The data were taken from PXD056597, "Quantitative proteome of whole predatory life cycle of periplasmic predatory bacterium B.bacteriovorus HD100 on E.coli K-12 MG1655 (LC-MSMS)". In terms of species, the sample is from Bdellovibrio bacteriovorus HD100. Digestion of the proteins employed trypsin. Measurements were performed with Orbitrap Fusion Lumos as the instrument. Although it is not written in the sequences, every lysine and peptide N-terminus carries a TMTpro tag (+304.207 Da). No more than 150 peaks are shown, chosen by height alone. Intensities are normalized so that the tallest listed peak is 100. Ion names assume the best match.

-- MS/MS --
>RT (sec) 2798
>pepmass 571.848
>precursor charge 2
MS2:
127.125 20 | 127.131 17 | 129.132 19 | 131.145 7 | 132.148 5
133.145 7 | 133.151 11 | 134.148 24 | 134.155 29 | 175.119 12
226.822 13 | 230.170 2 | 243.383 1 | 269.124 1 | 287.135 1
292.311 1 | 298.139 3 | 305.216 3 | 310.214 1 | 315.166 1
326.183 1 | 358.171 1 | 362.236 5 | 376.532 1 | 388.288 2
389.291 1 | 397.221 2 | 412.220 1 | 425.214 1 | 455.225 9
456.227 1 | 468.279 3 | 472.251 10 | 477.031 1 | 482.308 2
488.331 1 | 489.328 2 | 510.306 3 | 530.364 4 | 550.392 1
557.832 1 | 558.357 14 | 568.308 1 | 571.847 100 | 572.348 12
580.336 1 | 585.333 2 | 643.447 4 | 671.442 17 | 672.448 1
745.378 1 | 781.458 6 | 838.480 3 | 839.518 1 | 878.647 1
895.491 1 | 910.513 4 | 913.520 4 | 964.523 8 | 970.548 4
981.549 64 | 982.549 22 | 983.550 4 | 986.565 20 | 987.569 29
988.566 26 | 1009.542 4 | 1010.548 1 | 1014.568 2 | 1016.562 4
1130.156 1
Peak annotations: 175.119: y1 +R, 472.251: y4 +PAE, 585.333: y5 +I, 781.458: y7 +PV, 362.236: b1 +G, 558.357: b3 +PV, 671.442: b4 +I, 287.135: y2-NH3, 358.171: y3-NH3, 455.225: y4-NH3, 568.308: y5-NH3, 530.364: a3, 643.447: a4, 571.847: precursor++, 298.139: int(PAE), 310.214: int(PVI), 305.216: cleaved tag, 127.125: reporter, 127.131: reporter, 129.132: reporter, 131.145: reporter, 132.148: reporter, 133.145: reporter, 133.151: reporter, 134.148: reporter, 134.155: reporter, 456.227: y4-NH3 iso1, 572.348: precursor++ iso1, 672.448: b4 iso1
Peptide matches:
* GPVIPAER	98%
Mods: only the fixed ones
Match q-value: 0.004
Source protein: Zinc/iron-chelating domain-containing protein (Bd0554, Q6MQC1)
Species: Bdellovibrio bacteriovorus